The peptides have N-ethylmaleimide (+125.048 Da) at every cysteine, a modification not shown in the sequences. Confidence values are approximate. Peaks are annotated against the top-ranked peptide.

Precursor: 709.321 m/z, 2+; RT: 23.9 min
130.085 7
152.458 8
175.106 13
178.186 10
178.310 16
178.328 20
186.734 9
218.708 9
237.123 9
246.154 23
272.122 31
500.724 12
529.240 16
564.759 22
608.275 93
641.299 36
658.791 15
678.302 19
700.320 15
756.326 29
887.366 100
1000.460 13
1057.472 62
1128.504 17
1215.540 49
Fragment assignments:
246.154  y2 +AR
641.299  y5 +HEE
756.326  y6 +D
887.366  y7 +M
1000.460  y8 +I
500.724  y8²⁺
1057.472  y9 +G
529.240  y9²⁺
1128.504  y10 +A
564.759  y10²⁺
1215.540  y11 +S
608.275  y11²⁺
658.791  y12²⁺ +T
272.122  b3-H2O
175.106  a2
700.320  p-H2O²⁺
What it could be:
- TTSAGIMDHEEAR (prob. 99%)
Theoretical neutral mass: 1416.6303 Da; Intensity explained: 84%; Backbone bonds with an ion: 9 of 12; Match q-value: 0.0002; Order taken from the database: H9-E11, A12-R13

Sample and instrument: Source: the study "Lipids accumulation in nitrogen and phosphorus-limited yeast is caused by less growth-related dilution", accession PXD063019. Species in the dataset: Yarrowia lipolytica and Rhodotorula toruloides. The sample: strain: IFO0880; material: cells; method: label-free data-dependent acquisition, Orbitrap Fusion Lumos. Enzyme: trypsin. MS/MS fragmentation: HCD.